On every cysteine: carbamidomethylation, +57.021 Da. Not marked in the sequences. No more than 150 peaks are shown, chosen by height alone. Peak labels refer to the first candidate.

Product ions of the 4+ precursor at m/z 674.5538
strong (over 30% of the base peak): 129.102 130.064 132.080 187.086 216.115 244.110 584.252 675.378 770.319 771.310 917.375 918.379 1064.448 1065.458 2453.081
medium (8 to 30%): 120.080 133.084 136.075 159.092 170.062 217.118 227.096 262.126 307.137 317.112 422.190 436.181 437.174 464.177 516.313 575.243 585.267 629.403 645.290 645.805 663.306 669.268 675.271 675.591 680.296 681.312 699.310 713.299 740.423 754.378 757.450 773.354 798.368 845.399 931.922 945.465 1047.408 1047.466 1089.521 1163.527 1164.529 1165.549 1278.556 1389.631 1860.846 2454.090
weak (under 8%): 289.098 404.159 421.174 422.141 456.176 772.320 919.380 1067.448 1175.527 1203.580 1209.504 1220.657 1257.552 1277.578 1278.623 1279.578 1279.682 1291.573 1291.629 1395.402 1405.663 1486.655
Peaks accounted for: 120.080 (imm(F)), 129.102 (y1-H2O), 136.075 (imm(Y)), 159.092 (imm(W)), 216.115 (a2), 217.118 (a2 iso1), 244.110 (b2), 317.112 (internal SDN), 404.159 (y3-NH3), 456.176 (internal PEND), 584.252 (y4), 713.299 (y5), 770.319 (y6), 917.375 (y7), 918.379 (y7 iso1), 919.380 (y7 iso2), 1047.466 (b18-H2O^2+), 1064.448 (y8), 1065.458 (y8 iso1), 1163.527 (y9), 1164.529 (y9 iso1), 1175.527 (b10), 1277.578 (y10), 1405.663 (y11), 1860.846 (y15)
Match: GWSDNFKPENDKNVFFGEYNCK (98%)
Mods: only the fixed ones; Formula: C121H167N31O38S; Matched intensity: 44%; Cleavages seen: 11 of 21; Protein's organism: Actinidia chinensis; Neutral mass: 2694.186 Da

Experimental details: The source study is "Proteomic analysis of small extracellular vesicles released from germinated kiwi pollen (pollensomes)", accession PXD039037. Species: Actinidia chinensis. Experimental condition: material: extracellular vesicles from pollen; treatment: germinated pollen; medium: germination medium (10% sucrose, boric acid, calcium nitrate). Protein cleavage by trypsin. Measured on TripleTOF 6600.